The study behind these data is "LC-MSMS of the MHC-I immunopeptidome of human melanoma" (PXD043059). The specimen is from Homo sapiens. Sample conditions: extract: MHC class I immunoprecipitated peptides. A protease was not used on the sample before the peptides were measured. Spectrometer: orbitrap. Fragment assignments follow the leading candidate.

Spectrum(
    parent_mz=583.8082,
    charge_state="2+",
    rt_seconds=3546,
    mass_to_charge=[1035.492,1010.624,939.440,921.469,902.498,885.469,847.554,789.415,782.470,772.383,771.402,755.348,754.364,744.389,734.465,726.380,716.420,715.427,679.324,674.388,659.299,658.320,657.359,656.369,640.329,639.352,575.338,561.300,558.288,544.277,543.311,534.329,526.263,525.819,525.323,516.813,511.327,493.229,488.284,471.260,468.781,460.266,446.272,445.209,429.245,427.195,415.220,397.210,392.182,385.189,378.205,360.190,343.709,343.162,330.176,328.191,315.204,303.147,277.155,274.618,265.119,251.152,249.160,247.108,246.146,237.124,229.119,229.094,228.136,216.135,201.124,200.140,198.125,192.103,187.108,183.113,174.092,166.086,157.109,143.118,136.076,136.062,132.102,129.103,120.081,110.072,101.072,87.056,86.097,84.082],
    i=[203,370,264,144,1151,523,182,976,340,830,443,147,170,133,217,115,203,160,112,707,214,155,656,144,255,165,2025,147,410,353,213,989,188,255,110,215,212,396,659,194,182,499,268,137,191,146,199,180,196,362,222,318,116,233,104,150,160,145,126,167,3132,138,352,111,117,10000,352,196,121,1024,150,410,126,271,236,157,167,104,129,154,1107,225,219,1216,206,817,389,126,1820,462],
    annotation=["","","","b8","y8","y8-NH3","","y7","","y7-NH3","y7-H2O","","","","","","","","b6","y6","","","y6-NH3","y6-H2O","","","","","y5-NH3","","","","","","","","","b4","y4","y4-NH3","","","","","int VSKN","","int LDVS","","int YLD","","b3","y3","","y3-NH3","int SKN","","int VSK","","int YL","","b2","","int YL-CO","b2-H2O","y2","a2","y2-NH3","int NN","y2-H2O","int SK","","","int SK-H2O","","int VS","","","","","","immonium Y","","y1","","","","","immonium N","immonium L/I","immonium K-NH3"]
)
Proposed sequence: TYLDVSKNNI
Confidence: 99%
PTMs: none; Formula: C51H83N13O18; Organism: Homo sapiens; Residues whose order the peaks leave open: T1-Y2, V5-S6